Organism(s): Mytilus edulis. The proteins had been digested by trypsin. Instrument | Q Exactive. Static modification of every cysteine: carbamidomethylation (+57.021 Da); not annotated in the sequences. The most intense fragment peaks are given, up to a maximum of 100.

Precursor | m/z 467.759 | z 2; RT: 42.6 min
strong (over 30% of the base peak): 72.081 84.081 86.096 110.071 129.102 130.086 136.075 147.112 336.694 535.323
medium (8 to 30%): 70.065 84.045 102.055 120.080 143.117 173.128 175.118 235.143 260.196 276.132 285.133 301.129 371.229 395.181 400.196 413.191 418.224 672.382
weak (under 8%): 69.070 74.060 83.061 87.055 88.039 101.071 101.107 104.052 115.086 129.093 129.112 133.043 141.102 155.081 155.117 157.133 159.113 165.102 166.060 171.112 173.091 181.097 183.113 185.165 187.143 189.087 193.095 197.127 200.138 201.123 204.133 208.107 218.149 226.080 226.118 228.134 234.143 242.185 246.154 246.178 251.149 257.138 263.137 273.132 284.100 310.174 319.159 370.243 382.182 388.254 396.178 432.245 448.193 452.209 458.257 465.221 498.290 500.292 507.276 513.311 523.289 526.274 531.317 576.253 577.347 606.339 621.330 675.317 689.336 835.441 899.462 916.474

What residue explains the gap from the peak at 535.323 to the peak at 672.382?
The match is histidine (H): gap 137.059, residue mass 137.059.

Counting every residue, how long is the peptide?
Its length is 7 residues.

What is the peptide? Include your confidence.
VYHFQIK (99%)

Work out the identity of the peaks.
72.081 (V immonium), 84.045 (Q-NH3 immonium), 84.081 (K-NH3 immonium), 86.096 (L/I immonium), 101.071 (Q immonium), 101.107 (K immonium), 110.071 (H immonium), 120.080 (F immonium), 129.102 (y1-H2O), 130.086 (y1-NH3), 136.075 (Y immonium), 147.112 (y1), 235.143 (a2), 242.185 (y2-H2O), 257.138 (int HF-CO), 260.196 (y2), 263.137 (b2), 273.132 (int YH-CO), 276.132 (int FQ), 285.133 (int HF), 301.129 (int YH), 336.694 (y5++), 370.243 (y3-H2O), 371.229 (y3-NH3), 382.182 (b3-H2O), 388.254 (y3), 400.196 (b3), 413.191 (int HFQ), 418.224 (y6++), 448.193 (int YHF), 526.274 (int HFQI), 535.323 (y4), 576.253 (int YHFQ), 672.382 (y5), 675.317 (b5), 835.441 (y6)